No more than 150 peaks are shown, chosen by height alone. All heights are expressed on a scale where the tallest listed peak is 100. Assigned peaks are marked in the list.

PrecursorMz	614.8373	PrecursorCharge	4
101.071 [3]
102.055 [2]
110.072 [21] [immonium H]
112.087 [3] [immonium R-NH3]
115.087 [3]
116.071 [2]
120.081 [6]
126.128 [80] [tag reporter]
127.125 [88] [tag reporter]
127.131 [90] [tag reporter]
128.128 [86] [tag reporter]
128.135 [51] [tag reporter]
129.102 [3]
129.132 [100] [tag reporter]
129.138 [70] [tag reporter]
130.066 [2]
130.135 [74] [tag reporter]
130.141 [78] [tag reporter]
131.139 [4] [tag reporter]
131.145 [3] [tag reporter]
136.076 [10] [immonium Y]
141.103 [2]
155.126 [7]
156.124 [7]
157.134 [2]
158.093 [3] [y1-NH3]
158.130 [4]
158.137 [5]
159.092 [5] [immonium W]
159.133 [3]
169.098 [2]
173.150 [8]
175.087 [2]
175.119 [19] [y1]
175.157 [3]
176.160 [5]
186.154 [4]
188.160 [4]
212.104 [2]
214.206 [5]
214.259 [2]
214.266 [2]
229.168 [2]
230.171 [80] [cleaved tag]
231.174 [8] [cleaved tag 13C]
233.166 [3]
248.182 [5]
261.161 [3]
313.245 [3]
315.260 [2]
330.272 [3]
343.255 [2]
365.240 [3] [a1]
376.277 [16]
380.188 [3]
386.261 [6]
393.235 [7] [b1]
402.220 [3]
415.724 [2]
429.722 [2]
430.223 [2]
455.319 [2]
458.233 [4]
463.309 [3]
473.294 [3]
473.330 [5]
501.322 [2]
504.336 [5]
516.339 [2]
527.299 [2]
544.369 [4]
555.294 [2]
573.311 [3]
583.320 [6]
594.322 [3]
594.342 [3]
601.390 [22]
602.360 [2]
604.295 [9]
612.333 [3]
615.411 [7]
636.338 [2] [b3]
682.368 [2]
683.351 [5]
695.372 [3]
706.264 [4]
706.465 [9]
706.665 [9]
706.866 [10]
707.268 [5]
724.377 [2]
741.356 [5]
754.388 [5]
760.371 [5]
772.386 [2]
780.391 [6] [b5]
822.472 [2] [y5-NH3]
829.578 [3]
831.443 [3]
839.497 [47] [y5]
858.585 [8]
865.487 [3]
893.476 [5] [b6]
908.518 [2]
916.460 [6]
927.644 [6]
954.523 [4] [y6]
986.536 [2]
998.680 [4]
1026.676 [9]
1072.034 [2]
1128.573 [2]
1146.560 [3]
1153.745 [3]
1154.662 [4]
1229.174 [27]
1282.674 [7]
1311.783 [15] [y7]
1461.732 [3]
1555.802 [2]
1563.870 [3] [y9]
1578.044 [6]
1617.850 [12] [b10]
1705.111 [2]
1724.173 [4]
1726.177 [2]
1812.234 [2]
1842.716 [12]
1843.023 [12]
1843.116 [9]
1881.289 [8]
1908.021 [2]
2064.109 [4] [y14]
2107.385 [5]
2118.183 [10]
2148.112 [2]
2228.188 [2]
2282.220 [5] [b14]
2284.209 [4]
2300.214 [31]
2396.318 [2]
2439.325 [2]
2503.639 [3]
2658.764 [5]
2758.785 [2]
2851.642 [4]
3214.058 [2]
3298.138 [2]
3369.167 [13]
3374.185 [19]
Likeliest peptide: [+229.1629]-YWGSGLHDK[+229.1629]N[+0.9840]GK[+229.1629]SYR (99%)
Modified residues: a TMT 6/10/11-plex tag on the N-terminus, a TMT 6/10/11-plex tag on K9, deamidation on N10 and a TMT 6/10/11-plex tag on K12; Calculated monoisotopic mass: 2455.3217 Da; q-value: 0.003; Protein: Serine/threonine-protein kinase VRK1 (VRK1, Q99986); Protein's organism: Homo sapiens; Measured neutral mass: 2455.320 Da; Stretches of unproven order: W2-G3, S4-G5, H7-D8, G11-Y14

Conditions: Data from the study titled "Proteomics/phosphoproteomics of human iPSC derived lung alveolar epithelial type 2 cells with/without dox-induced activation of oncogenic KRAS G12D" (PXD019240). Sample source (organism): Homo sapiens. Digestion was done with trypsin. The instrument in this experiment was Q Exactive HF-X. Note that fragments of known charge are reported as if singly charged.